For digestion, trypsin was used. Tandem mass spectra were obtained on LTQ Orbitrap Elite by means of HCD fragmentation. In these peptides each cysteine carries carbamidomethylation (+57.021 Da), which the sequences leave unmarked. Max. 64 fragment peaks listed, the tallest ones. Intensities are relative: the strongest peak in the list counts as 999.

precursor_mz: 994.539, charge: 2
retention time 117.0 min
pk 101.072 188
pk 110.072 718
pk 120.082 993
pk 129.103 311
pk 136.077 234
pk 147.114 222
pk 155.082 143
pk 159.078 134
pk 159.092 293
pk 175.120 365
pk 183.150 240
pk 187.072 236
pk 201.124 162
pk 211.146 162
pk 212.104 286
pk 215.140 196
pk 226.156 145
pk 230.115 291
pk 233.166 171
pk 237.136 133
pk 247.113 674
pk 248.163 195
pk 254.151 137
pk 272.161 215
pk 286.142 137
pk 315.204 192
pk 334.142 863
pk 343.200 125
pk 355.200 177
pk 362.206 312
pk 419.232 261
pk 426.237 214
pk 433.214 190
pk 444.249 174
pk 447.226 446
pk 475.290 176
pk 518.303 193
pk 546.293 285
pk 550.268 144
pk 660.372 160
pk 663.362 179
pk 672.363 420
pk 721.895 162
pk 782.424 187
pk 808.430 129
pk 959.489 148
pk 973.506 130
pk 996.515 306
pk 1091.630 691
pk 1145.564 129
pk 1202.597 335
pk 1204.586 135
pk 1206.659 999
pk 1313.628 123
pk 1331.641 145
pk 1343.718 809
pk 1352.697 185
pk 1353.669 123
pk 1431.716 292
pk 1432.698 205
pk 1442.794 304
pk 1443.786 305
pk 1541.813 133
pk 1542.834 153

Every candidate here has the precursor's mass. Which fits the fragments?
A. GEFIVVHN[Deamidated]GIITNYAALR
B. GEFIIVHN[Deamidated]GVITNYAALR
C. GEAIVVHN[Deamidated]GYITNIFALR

The peptide is GEFIVVHN[Deamidated]GIITNYAALR (A). Matching the b and y ions to the spectrum gives 13 for A, 6 for B and 2 for C.

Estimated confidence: very high
Interpreted peaks: 1206.659 -> y11, 120.082 -> F immonium, 334.142 -> b3, 1343.718 -> y12, 110.072 -> H immonium, 1091.630 -> y10, 447.226 -> b4, 672.363 -> y12++, 175.120 -> y1, 1443.786 -> y13 isotope, 1442.794 -> y13, 546.293 -> b5, 419.232 -> a4, 187.072 -> b2, 136.077 -> Y immonium, 215.140 -> internal IT, 518.303 -> a5, 782.424 -> b7, 663.362 -> y12-H2O++, 721.895 -> y13++, 286.142 -> internal N[Deamidated]GI, 159.078 -> a2, 237.136 -> internal VH, 808.430 -> y7